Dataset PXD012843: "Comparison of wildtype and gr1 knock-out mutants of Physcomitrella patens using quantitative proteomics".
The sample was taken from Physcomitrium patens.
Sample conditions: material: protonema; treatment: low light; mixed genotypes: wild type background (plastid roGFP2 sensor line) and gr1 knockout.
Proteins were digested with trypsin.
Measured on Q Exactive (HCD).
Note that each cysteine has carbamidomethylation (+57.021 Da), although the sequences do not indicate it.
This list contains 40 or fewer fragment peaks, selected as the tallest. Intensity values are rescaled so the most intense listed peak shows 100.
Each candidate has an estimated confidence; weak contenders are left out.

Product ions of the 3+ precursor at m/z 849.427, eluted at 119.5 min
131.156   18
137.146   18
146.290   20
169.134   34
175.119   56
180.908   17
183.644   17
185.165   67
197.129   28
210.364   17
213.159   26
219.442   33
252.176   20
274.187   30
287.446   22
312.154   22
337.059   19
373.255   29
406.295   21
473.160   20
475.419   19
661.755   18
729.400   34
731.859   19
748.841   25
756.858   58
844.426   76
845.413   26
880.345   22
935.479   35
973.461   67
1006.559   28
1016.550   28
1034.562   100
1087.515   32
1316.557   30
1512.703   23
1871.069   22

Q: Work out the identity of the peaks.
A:
175.119,y1 +R
274.187,y2 +V
373.255,y3 +V
729.400,y6 +NNQ
844.426,y7 +D
973.461,y8 +E
1087.515,y9 +N
1512.703,y13
756.858,y13++
213.159,b2 +LV
1034.562,b10
1016.550,b10-H2O
185.165,a2
169.134,int(VP-CO)
197.129,int(VP)
312.154,int(PVD)
473.160,int(DNNE)

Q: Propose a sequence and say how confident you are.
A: LVGNLVHDSVPVDNNEDNNQVVR (confidence 99%)